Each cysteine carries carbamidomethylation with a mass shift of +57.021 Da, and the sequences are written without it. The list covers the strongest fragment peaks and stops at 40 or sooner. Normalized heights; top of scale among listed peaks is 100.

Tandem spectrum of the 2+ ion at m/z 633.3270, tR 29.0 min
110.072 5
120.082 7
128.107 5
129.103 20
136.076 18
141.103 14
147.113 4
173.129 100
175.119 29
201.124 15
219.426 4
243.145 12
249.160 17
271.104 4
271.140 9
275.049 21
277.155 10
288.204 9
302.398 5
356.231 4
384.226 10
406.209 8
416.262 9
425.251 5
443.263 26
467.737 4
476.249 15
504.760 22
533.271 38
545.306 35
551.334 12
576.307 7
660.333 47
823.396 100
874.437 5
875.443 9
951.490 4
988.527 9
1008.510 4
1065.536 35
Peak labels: y6 823.396 | a2 173.129 | y5 660.333 | y7++ 533.271 | y4 545.306 | y7 1065.536 | y1 175.119 | b3 443.263 | Imm-Y 136.076 | b2 201.124 | y2 288.204 | y3 416.262 | int(K[GG]Y) 406.209 | b3-H2O 425.251 | int(IK[GG]) 356.231
Candidates:
- SIK[GG]YDEQIR, confident
Mods: a diglycine remnant of ubiquitin on K3
Elemental formula: C54H88N16O19
Calculated mass: 1264.6412 Da
Intensity explained: 67%
Bond coverage: 7 of 8
Protein's organism: Homo sapiens
Stretches of unproven order: S1-I2

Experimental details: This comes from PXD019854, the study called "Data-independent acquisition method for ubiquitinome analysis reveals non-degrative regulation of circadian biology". The biological material was derived from Homo sapiens. Conditions of this sample: strain: U2OS; material: cells; treatment: MG132 (proteasome inhibitor); dose: 10 µM; time: 4 h; medium: DMEM with 10% fetal bovine serum; extract: diGly (K-ε-GG) antibody enrichment; fraction: pool P1. Proteins were proteolysed with trypsin. The mass spectrometer used was Q Exactive, with HCD as the fragmentation method.